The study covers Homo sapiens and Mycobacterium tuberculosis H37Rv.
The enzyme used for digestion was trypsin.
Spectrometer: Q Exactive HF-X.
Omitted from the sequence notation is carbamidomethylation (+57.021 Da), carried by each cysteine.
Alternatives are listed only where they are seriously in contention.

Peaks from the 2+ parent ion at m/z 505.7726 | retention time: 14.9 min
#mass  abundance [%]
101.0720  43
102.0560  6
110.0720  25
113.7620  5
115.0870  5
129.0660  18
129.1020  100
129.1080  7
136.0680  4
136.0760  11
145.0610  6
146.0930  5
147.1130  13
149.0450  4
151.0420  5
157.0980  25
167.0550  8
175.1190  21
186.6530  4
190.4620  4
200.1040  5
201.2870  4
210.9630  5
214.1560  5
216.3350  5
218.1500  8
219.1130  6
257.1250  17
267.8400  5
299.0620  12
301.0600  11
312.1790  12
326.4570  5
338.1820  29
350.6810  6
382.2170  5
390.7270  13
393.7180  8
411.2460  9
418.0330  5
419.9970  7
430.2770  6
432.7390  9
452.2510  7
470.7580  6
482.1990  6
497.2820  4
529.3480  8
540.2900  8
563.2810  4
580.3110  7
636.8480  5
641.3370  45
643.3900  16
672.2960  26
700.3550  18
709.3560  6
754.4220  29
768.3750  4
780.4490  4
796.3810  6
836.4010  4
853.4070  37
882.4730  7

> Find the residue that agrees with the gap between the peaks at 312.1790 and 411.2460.
For a gap of 99.0670, the match is valine (V), with residue mass 99.0684.

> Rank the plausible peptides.
GAQITEVHR - almost certain, 99%

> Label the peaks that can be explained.
101.0720 [a2], 102.0560 [immonium E], 110.0720 [immonium H], 129.0660 [b2], 175.1190 [y1], 257.1250 [b3], 312.1790 [y2], 411.2460 [y3], 432.7390 [y7-H2O(2+)], 540.2900 [y4], 641.3370 [y5], 754.4220 [y6], 882.4730 [y7]
Apparently also in the isolation window: GVGSEQAYAK/2 at m/z 505.25, with 147.1130 [y1], 157.0980 [b2], 218.1500 [y2], 452.2510 [y4], 580.3110 [y5], 709.3560 [y6], 796.3810 [y7], 853.4070 [y8]